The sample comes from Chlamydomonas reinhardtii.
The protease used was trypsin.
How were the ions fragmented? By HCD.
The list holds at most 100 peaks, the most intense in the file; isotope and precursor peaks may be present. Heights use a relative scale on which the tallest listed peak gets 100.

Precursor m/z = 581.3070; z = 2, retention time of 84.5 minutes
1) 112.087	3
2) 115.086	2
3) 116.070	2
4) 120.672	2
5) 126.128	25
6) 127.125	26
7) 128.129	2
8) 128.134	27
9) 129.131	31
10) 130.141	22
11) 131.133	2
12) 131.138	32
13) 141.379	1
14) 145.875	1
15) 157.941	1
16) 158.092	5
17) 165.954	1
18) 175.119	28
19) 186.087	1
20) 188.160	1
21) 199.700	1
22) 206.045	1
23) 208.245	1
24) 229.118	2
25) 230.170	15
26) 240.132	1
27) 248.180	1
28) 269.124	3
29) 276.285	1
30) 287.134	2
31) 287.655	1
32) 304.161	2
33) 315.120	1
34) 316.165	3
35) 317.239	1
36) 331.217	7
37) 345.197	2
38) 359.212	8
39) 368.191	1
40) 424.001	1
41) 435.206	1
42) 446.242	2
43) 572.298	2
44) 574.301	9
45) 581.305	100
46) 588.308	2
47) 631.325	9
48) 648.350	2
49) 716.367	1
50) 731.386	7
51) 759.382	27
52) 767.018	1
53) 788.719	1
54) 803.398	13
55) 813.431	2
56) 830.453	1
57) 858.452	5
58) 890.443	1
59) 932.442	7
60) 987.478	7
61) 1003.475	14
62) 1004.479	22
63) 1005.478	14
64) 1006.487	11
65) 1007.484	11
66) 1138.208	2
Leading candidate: (tmt)-ESQGQVER [99%]
Monoisotopic mass: 1160.5989 Da
Precursor error: +0.5 ppm
Bonds covered: 7 of 7
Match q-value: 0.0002
Species: Chlamydomonas reinhardtii
Residues the ladder does not order: none
Fragment annotation:
  175.119 y1
  304.161 y2
  588.308 y5
  716.367 y6
  803.398 y7
  359.212 b1
  446.242 b2
  574.301 b3
  631.325 b4
  759.382 b5
  858.452 b6
  158.092 y1-NH3
  287.134 y2-NH3
  331.217 a1
  731.386 a5
  830.453 a6
  572.298 parent-H2O^2
  581.305 parent^2
  186.087 int. QG
  229.118 int. VE
  112.087 imm. R-NH3
  230.170 cleaved tag
  126.128 tag reporter
  127.125 tag reporter
  128.129 tag reporter
  128.134 tag reporter
  129.131 tag reporter
  130.141 tag reporter
  131.133 tag reporter
  131.138 tag reporter